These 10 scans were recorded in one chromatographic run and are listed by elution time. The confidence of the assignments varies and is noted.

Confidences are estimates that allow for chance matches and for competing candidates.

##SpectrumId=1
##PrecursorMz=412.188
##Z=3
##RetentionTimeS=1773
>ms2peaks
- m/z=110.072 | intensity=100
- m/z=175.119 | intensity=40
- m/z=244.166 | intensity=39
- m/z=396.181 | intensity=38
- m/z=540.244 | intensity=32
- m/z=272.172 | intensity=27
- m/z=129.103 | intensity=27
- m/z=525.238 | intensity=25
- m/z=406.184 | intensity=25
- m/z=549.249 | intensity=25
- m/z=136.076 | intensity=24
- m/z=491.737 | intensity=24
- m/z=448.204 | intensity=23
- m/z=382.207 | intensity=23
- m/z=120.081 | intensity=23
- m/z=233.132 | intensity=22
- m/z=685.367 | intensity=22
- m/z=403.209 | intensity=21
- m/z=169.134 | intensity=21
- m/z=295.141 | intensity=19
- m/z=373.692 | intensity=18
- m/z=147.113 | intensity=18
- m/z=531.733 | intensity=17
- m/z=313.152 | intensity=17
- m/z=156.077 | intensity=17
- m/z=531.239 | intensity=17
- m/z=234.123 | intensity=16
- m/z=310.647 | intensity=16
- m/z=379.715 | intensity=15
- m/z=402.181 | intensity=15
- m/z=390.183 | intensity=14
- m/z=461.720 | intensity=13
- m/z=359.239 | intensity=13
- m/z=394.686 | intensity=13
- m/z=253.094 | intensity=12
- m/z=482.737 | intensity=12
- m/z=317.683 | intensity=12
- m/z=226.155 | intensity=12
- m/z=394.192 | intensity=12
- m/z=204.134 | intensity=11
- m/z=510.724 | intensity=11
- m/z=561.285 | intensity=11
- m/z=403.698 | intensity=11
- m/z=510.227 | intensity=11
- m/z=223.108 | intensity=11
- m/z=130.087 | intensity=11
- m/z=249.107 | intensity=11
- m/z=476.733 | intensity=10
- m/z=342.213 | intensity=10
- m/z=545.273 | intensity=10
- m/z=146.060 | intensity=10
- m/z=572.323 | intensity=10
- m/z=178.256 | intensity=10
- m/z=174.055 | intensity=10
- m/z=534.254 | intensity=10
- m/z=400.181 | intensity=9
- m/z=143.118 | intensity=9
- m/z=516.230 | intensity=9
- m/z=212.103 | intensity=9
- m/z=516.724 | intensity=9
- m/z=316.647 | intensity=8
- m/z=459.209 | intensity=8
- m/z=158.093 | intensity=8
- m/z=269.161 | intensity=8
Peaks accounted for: none
Best hit: no peptide assigned

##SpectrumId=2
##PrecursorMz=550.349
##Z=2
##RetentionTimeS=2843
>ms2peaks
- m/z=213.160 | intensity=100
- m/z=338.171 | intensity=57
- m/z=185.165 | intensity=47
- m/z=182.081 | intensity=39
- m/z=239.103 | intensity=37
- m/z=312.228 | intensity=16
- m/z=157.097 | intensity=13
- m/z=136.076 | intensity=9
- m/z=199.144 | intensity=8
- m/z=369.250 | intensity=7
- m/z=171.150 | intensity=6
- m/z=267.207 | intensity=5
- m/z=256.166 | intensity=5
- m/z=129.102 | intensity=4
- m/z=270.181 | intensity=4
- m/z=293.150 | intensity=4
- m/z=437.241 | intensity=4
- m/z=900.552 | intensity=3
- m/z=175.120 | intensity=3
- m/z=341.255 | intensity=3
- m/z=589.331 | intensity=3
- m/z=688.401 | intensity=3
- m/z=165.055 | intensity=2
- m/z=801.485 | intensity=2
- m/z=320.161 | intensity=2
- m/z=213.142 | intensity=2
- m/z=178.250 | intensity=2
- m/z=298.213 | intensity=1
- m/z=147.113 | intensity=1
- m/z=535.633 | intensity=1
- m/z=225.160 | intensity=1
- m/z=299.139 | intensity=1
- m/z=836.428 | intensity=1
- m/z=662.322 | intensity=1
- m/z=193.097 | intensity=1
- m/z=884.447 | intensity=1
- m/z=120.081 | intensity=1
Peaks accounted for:
* 147.11 = y1
* 589.33 = y6
* 688.40 = y7
* 801.49 = y8
* 900.55 = y9
* 199.14 = b2
* 298.21 = b3
* 129.10 = y1-H2O
* 171.15 = a2
Best hit: VVVLVTGNGLK isolated at M+1
Reliability: 0.80
Could also be: another sequence or form (0.20)

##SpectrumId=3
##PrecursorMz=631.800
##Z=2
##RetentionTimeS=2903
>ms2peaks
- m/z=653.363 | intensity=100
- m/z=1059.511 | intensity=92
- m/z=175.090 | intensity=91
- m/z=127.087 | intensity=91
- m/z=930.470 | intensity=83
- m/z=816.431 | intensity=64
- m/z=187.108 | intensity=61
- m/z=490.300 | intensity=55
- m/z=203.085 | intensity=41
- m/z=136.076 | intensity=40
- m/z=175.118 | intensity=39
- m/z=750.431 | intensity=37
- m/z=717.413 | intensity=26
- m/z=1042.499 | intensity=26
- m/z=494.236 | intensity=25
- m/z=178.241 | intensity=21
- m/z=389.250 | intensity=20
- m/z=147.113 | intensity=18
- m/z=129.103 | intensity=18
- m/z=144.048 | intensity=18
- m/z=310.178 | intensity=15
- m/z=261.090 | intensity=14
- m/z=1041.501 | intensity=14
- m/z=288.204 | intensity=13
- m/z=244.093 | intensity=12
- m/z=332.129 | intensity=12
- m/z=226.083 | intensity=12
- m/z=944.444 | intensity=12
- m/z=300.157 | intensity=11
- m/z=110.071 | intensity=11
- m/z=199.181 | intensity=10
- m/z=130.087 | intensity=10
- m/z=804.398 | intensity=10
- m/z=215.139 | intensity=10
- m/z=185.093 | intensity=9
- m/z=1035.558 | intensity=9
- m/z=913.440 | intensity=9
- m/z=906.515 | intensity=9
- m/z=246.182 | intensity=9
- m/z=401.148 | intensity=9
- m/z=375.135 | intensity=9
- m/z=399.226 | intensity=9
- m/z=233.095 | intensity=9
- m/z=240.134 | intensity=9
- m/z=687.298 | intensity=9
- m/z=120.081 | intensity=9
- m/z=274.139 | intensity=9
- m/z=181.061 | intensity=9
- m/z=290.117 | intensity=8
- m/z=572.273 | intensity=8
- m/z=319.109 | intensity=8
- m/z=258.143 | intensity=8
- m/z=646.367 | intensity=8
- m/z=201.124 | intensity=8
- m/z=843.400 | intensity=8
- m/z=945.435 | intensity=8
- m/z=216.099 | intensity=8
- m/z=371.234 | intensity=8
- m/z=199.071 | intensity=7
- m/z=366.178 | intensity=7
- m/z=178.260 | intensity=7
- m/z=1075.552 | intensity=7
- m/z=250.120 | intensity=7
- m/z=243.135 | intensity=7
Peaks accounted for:
* 175.12 = y1
* 288.20 = y2
* 389.25 = y3
* 490.30 = y4
* 653.36 = y5
* 816.43 = y6
* 930.47 = y7
* 1059.51 = y8
* 203.09 = b2
* 332.13 = b3
* 913.44 = y7-NH3
* 1041.50 = y8-H2O
* 1042.50 = y8-NH3
* 175.09 = a2
* 215.14 = int. TI
* 216.10 = int. EN-CO
* 226.08 = int. EN-H2O
* 233.10 = int. ME-CO
* 244.09 = int. EN
* 261.09 = int. ME
* 375.14 = int. MEN
* 136.08 = Imm-Y
Best hit: AMENYYTTIR isolated at M+1
Reliability: 0.99
Could also be: none close

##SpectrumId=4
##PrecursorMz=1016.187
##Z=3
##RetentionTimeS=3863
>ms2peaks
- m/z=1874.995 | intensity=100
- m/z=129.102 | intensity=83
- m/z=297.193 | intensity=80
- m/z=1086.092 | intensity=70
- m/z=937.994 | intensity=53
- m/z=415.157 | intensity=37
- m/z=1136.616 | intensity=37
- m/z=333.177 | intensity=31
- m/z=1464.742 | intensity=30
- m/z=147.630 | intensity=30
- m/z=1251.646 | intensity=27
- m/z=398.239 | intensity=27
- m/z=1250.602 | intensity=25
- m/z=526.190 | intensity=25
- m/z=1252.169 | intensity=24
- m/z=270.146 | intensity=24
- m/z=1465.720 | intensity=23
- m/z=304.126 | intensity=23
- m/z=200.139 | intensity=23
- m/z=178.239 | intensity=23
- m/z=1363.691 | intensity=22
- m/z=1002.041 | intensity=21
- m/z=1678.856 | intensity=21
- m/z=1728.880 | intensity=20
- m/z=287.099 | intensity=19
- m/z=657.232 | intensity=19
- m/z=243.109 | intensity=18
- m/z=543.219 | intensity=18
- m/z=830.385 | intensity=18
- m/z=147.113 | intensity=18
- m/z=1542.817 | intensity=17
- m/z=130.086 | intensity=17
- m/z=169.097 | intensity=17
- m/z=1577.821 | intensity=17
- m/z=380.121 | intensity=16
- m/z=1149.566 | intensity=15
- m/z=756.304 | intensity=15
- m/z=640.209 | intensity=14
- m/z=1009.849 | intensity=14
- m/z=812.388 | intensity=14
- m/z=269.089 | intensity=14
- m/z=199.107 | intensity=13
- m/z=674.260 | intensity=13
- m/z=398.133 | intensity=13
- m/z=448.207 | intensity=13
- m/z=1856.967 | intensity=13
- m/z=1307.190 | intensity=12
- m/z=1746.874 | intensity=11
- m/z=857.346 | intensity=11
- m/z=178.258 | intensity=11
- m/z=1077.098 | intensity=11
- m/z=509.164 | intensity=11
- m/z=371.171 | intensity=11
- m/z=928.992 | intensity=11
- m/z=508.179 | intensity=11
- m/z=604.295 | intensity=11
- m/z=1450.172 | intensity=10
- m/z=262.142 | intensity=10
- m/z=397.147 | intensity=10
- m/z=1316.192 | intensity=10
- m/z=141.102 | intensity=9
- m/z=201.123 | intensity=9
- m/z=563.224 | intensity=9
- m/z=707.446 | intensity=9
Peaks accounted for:
* 147.11 = y1
* 262.14 = y2
* 333.18 = y3
* 448.21 = y4
* 604.30 = y6
* 830.39 = y8
* 1149.57 = y10
* 1250.60 = y11
* 1363.69 = y12
* 1464.74 = y13
* 1577.82 = y14
* 1678.86 = y15
* 1875.00 = y17
* 937.99 = y17++
* 1002.04 = y18++
* 1086.09 = y20++
* 1136.62 = y21++
* 1251.65 = y23++
* 287.10 = b3
* 415.16 = b4
* 543.22 = b5
* 674.26 = b6
* 129.10 = y1-H2O
* 130.09 = y1-NH3
* 812.39 = y8-H2O
* 1856.97 = y17-H2O
* 928.99 = y17-H2O++
* 1077.10 = y20-H2O++
* 1307.19 = y24-NH3++
* 269.09 = b3-H2O
* 397.15 = b4-H2O
* 398.13 = b4-NH3
* 526.19 = b5-NH3
* 657.23 = b6-NH3
* 756.30 = b7-NH3
* 857.35 = b8-NH3
* 1009.85 = prec-NH3+++
* 141.10 = int. PA-CO
* 169.10 = int. PA
* 199.11 = int. TP
* 200.14 = int. AK
* 201.12 = int. VT
* 243.11 = int. NQ
* 270.15 = int. TPA
* 297.19 = int. PAK
* 371.17 = int. NQQ
* 398.24 = int. TPAK
Best hit: GDNQQMVTPAKPVTLTLTYRPEGVDADK isolated at M+2
Reliability: 0.99
Could also be: none close

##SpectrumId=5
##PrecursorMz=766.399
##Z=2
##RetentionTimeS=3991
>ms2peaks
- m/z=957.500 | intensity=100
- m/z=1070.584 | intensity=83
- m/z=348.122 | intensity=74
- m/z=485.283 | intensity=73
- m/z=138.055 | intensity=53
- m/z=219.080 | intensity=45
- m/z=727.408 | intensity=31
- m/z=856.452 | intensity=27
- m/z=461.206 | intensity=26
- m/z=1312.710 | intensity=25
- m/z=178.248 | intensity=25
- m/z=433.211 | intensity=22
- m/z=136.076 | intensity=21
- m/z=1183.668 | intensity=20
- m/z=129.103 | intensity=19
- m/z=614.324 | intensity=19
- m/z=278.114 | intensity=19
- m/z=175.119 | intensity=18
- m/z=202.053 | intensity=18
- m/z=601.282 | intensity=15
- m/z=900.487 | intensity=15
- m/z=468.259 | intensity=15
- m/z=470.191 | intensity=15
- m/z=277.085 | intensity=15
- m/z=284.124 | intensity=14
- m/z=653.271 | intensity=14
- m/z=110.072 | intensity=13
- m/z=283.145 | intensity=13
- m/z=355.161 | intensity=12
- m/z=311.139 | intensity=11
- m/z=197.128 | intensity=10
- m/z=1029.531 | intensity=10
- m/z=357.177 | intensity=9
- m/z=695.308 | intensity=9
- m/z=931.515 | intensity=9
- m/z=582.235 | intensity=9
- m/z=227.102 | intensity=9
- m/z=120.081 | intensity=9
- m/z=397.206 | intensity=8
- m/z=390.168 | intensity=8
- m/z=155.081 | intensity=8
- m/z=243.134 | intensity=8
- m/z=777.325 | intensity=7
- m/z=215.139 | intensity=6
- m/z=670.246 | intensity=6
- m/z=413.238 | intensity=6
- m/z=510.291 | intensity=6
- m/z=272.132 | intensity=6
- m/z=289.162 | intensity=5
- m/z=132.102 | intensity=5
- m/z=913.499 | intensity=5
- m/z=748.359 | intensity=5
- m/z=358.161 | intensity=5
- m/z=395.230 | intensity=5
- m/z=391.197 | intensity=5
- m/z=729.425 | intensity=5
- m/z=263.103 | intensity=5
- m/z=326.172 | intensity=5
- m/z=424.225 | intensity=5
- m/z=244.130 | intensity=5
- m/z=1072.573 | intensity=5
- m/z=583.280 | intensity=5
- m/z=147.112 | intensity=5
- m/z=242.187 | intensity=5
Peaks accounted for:
* 175.12 = y1
* 289.16 = y2
* 485.28 = y4
* 614.32 = y5
* 727.41 = y6
* 856.45 = y7
* 957.50 = y8
* 1070.58 = y9
* 1183.67 = y10
* 1312.71 = y11
* 219.08 = b2
* 348.12 = b3
* 461.21 = b4
* 272.13 = y2-NH3
* 468.26 = y4-NH3
* 155.08 = b2-CH4SO
* 284.12 = b3-CH4SO
* 397.21 = b4-CH4SO
* 510.29 = b5-CH4SO
* 433.21 = a4
* 197.13 = int. PV
* 215.14 = int. IT
* 227.10 = int. EP
* 243.13 = int. EI
* 277.09 = int. M[Oxidation]E
* 326.17 = int. EPV
* 390.17 = int. M[Oxidation]EI
Best hit: AM[Oxidation]EIITELEPVNR isolated at M+1
Reliability: 0.99
Could also be: none close

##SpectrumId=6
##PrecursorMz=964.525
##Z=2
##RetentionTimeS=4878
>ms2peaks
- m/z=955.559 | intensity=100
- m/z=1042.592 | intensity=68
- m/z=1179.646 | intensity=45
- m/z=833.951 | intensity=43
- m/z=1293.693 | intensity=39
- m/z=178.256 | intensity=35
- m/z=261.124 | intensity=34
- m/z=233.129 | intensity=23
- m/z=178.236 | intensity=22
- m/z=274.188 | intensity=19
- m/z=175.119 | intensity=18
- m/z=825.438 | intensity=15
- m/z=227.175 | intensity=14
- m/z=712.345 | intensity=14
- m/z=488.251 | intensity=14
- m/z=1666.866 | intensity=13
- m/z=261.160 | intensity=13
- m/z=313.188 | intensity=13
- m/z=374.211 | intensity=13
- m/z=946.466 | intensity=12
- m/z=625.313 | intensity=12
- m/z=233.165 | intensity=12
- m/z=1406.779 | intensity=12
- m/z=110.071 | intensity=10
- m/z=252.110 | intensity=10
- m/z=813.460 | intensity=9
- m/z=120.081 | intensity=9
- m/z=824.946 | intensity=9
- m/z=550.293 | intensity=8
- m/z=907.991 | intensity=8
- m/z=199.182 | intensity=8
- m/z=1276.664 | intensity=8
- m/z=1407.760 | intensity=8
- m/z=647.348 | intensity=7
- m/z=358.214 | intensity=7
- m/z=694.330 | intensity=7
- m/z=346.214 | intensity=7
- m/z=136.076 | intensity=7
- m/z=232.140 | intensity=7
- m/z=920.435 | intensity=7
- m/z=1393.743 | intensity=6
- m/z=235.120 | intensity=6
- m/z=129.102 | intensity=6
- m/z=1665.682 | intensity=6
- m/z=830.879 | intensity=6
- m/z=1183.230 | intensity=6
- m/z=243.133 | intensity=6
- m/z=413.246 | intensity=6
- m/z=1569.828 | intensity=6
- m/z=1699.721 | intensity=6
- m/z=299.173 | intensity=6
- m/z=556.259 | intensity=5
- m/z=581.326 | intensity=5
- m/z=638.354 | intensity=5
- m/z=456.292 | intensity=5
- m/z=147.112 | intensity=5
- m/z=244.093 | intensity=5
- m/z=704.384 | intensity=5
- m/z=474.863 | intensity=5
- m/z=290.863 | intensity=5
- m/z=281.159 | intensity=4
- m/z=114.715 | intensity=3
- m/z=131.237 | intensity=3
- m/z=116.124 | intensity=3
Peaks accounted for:
* 175.12 = y1
* 274.19 = y2
* 955.56 = y9
* 1042.59 = y10
* 1179.65 = y11
* 1293.69 = y12
* 647.35 = y12++
* 1406.78 = y13
* 1569.83 = y14
* 833.95 = y15++
* 261.16 = b2
* 358.21 = b3
* 581.33 = y11-H2O++
* 1276.66 = y12-NH3
* 824.95 = y15-H2O++
* 825.44 = y15-NH3++
* 233.17 = a2
* 233.13 = int. PY-CO
* 243.13 = int. LE
* 252.11 = int. NH
* 261.12 = int. PY
* 374.21 = int. PYI
* 488.25 = int. PYIN
* 625.31 = int. PYINH
* 712.35 = int. PYINHS
* 110.07 = Imm-H
* 120.08 = Imm-F
* 136.08 = Imm-Y
Best hit: LFPYINHSPGAITLEVR isolated at M+1
Reliability: 0.99
Could also be: none close

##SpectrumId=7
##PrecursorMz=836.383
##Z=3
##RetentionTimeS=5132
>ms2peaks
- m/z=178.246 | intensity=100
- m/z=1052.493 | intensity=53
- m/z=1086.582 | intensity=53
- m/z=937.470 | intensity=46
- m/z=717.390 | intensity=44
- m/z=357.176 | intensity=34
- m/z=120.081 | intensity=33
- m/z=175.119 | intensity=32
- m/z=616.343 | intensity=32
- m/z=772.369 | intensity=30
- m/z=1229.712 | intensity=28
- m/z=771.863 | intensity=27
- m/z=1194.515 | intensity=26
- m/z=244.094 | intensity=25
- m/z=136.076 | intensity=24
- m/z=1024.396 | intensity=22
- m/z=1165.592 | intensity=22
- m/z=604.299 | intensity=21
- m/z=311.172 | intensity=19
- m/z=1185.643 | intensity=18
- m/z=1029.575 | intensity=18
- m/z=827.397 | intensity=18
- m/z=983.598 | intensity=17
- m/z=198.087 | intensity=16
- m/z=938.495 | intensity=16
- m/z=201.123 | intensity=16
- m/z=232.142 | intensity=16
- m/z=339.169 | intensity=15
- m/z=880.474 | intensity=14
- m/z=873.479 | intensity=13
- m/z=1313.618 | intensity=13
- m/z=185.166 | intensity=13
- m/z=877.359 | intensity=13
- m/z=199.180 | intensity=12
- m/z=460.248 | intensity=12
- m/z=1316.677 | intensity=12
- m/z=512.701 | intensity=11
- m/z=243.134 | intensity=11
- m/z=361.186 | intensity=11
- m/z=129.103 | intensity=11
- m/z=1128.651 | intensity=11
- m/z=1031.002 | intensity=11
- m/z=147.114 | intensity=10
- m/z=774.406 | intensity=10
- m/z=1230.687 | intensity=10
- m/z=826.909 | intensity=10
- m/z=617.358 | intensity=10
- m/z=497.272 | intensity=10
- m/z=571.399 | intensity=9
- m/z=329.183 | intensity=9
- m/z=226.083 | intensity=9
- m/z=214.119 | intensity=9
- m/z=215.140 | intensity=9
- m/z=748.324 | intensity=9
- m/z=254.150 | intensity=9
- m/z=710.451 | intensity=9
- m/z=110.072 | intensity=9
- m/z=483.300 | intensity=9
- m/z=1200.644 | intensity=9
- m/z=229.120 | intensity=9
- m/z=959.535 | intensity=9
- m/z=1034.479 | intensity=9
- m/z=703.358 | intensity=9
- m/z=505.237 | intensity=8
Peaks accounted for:
* 175.12 = y1
* 232.14 = y2
* 361.19 = y3
* 460.25 = y4
* 616.34 = y6
* 717.39 = y7
* 880.47 = y8
* 937.47 = y9
* 1052.49 = y10
* 1165.59 = y11
* 748.32 = b7
* 877.36 = b8
* 1024.40 = b9
* 512.70 = b9++
* 1194.52 = b11
* 1034.48 = y10-H2O
* 110.07 = Imm-H
* 120.08 = Imm-F
* 136.08 = Imm-Y
Best hit: TAMSHGYEM[Oxidation]IGFLDGYTGVVEGR isolated at M+1
Reliability: 0.98
Could also be: none close

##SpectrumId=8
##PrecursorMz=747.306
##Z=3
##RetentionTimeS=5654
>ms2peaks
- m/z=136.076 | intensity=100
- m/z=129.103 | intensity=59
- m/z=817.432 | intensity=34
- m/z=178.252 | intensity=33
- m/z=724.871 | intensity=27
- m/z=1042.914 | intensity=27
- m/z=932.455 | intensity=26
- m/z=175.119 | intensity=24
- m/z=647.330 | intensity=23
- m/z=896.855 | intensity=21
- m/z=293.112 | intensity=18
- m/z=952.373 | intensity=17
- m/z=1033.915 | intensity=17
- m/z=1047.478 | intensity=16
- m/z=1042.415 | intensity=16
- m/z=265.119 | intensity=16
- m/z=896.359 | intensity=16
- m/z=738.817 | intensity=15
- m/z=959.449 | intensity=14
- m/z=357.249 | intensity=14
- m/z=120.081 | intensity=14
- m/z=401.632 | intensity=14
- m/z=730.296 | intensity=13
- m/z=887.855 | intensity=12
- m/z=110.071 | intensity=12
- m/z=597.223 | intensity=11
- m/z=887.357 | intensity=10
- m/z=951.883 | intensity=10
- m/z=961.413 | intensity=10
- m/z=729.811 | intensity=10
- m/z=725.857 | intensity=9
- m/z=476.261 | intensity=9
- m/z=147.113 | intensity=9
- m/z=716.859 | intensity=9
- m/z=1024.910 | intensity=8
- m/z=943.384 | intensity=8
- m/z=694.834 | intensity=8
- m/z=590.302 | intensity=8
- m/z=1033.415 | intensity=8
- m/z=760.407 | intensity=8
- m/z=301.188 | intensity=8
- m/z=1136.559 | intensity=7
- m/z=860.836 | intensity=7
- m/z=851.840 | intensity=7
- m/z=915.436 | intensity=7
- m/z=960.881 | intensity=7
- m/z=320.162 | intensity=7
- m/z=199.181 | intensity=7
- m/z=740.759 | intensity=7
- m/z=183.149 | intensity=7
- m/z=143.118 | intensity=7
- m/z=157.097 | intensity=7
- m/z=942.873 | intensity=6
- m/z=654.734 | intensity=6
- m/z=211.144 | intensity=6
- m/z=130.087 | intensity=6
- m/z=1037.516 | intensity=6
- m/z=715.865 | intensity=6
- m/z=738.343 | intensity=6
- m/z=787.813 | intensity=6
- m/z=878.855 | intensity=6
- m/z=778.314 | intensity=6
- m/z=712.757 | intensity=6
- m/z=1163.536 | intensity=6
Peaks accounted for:
* 175.12 = y1
* 476.26 = y4
* 590.30 = y5
* 647.33 = y6
* 760.41 = y7
* 817.43 = y8
* 932.46 = y9
* 1047.48 = y10
* 860.84 = y15++
* 896.36 = y16++
* 960.88 = y17++
* 1042.42 = y18++
* 157.10 = b2
* 320.16 = b3
* 915.44 = y9-NH3
* 787.81 = y14-NH3++
* 851.84 = y15-H2O++
* 887.36 = y16-H2O++
* 887.86 = y16-NH3++
* 951.88 = y17-H2O++
* 952.37 = y17-NH3++
* 1033.42 = y18-H2O++
* 1033.92 = y18-NH3++
* 129.10 = a2
* 265.12 = int. YE-CO
* 293.11 = int. YE
* 120.08 = Imm-F
* 136.08 = Imm-Y
* 896.86 = y16++ M+1
* 1042.91 = y18++ M+1
Best hit: GVYEAEDYIDDDGLGNGPFR, carrying a calcium ion in place of two protons (+37.947 Da) at an undetermined site
Reliability: 0.90
Could also be: none close

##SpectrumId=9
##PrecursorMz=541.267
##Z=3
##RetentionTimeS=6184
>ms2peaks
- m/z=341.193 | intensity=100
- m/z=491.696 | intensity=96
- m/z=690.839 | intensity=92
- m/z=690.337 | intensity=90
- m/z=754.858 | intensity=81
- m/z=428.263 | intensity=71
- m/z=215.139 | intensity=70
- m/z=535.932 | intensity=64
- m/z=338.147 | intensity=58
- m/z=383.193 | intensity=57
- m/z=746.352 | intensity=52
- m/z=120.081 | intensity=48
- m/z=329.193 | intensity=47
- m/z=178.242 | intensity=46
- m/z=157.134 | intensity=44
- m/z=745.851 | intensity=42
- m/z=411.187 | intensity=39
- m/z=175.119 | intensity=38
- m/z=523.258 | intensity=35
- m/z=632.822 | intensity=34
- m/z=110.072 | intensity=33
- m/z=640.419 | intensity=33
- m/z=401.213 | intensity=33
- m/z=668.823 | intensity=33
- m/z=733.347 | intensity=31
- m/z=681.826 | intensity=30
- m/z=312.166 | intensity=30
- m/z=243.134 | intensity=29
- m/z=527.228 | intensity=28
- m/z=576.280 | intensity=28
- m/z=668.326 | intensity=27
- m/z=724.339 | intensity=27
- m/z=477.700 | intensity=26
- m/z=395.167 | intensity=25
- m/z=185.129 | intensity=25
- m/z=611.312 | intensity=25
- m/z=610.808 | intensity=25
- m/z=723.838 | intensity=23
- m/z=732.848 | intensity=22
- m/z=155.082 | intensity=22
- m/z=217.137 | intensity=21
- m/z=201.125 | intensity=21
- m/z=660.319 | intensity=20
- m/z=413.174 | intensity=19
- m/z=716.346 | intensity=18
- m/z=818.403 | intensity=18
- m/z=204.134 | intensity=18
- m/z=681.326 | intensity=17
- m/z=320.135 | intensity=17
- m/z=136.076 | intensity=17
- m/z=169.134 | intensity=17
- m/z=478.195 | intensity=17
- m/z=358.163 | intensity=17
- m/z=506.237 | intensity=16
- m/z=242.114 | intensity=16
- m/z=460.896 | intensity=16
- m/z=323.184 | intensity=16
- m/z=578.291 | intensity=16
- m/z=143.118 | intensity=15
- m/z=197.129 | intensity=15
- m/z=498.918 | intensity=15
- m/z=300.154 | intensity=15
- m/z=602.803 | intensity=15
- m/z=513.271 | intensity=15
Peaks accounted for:
* 175.12 = y1
* 329.19 = y3
* 428.26 = y4
* 640.42 = y6
* 576.28 = y10++
* 632.82 = y11++
* 690.34 = y12++
* 754.86 = y13++
* 243.13 = b2
* 358.16 = b3
* 312.17 = y3-NH3
* 681.33 = y12-H2O++
* 681.83 = y12-NH3++
* 745.85 = y13-H2O++
* 746.35 = y13-NH3++
* 215.14 = a2
* 690.84 = y12++ M+1
Best hit: LEDLTGWEVIVGPR, carrying a calcium ion in place of two protons (+37.947 Da) at an undetermined site
Reliability: 0.90
Could also be: none close

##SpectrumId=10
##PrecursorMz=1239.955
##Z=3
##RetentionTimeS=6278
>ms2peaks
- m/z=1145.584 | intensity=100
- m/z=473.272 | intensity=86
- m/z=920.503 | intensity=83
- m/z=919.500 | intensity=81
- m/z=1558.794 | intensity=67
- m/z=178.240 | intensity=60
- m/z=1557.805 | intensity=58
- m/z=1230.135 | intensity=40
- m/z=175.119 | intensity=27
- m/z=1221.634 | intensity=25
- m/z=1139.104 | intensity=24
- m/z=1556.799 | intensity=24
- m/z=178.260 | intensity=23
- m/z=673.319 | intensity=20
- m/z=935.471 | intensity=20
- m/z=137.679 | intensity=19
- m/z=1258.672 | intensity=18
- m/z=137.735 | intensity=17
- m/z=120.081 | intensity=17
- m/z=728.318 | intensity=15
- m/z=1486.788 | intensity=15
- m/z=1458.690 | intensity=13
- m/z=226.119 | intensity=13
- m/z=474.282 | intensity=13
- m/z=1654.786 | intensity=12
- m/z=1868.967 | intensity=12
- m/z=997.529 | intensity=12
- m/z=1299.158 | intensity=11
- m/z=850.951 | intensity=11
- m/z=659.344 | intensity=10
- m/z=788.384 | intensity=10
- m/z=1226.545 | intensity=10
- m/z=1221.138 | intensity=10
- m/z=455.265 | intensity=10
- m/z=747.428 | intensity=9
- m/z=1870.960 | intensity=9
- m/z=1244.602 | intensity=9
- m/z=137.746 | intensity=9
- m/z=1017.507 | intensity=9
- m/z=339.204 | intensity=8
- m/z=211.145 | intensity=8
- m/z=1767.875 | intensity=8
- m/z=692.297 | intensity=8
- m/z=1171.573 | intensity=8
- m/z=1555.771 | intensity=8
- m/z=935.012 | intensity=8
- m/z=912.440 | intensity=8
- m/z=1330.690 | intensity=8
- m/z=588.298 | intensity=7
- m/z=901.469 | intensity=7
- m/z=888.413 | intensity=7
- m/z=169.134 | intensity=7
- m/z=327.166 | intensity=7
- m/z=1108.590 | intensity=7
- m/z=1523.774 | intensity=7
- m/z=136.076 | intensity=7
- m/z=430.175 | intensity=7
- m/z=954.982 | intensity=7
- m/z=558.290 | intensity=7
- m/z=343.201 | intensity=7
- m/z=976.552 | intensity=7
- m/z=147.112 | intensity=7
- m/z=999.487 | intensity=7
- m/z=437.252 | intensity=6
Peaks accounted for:
* 147.11 = y1
* 473.27 = y4
* 588.30 = y5
* 659.34 = y6
* 788.38 = y7
* 1145.58 = y10
* 1258.67 = y11
* 1486.79 = y13
* 1557.81 = y14
* 1171.57 = b12
* 1458.69 = b15
* 1654.79 = b17
* 1767.88 = b18
* 455.27 = y4-H2O
* 430.18 = b5-H2O
* 327.17 = int. PQT
* 437.25 = int. TVVH
* 558.29 = int. PLFEA
* 673.32 = int. PLFEAD
* 120.08 = Imm-F
Best hit: EGGFGVSTVVHTGTEPVLGTSM[Oxidation]ADLLPLFEADPQTK isolated at M+1
Reliability: 0.90
Could also be: none close

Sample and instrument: Material from Moorella thermoacetica ATCC 39073 was analysed. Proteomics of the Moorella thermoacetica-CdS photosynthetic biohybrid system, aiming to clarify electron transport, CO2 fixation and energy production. Recorded for this sample: strain: ATCC 39073. Cleaved with trypsin. Mass spectrometer Orbitrap Fusion Lumos, fragmentation HCD.